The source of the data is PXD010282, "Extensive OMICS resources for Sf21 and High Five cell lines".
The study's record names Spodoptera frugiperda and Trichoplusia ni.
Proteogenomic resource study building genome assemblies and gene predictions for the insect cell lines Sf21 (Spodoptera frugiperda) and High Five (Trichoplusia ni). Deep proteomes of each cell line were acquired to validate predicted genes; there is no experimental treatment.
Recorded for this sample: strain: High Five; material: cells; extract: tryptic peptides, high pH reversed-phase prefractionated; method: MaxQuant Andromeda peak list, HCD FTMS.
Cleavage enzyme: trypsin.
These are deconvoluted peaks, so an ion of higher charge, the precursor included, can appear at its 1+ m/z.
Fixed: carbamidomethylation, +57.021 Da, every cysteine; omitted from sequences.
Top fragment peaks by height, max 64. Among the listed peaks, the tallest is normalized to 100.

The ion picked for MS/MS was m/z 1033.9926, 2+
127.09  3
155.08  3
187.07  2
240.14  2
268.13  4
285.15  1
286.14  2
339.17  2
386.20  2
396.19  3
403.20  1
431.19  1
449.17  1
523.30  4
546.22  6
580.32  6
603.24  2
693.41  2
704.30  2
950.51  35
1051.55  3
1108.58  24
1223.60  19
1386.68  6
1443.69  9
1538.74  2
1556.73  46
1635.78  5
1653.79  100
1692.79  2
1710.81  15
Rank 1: EGVAGPP(ox)GYDGTP(ox)GSLGPPGPR - 75%
Observed mass: 2065.971 Da
Interpreted peaks: 523.30 = y5; 580.32 = y6; 693.41 = y7; 950.51 = y10; 1051.55 = y11; 1108.58 = y12; 1223.60 = y13; 1386.68 = y14; 1443.69 = y15; 1556.73 = y16; 1653.79 = y17; 1710.81 = y18; 187.07 = b2; 286.14 = b3; 1538.74 = y16-18; 1635.78 = y17-18; 1692.79 = y18-18; 268.13 = b3-18; 339.17 = b4-18; 396.19 = b5-18; 127.09 = int(GP-28); 155.08 = int(GP); 431.19 = int(PP(ox)GY); 449.17 = int(P(ox)GYD); 546.22 = int(PP(ox)GYD); 603.24 = int(PP(ox)GYDG)